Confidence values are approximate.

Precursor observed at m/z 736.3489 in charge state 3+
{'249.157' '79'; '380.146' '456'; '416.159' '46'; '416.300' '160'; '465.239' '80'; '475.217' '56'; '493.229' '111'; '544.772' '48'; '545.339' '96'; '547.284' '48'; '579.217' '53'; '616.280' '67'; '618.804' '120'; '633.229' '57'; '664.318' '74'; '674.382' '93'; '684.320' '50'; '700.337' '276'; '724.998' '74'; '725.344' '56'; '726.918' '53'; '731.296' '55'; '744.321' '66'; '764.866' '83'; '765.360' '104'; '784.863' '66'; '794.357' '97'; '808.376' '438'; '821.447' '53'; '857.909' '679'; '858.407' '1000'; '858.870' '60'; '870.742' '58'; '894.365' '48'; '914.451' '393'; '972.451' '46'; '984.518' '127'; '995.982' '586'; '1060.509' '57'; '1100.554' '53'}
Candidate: SEYIVSEYHDYFEEIRK (confident)
Mods: none | Calculated mass: 2206.0219 Da | Precursor error: +1.4 ppm | Intensity explained: 81% | Bond coverage: 12 of 16 | Neutral mass: 2206.025 Da
Labelled peaks: 858.407 -> y13++ 13C, 857.909 -> y13++, 995.982 -> y15++, 380.146 -> b3, 808.376 -> b7, 914.451 -> y14++, 700.337 -> y10++, 416.300 -> y3, 984.518 -> y7, 618.804 -> y9++, 493.229 -> b4, 765.360 -> y11++ 13C, 545.339 -> y4, 674.382 -> y5, 764.866 -> y11++, 465.239 -> a4, 1060.509 -> y16++, 475.217 -> b4-H2O, 579.217 -> internal YHDY, 821.447 -> y6, 416.159 -> internal YHD

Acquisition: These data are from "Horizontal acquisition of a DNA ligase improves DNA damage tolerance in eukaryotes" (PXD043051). Organism: Adineta vaga. Conditions of this sample: material: whole animal soluble protein extract. Protein digestion was performed with trypsin. The experiment used timsTOF Pro as its mass spectrometer.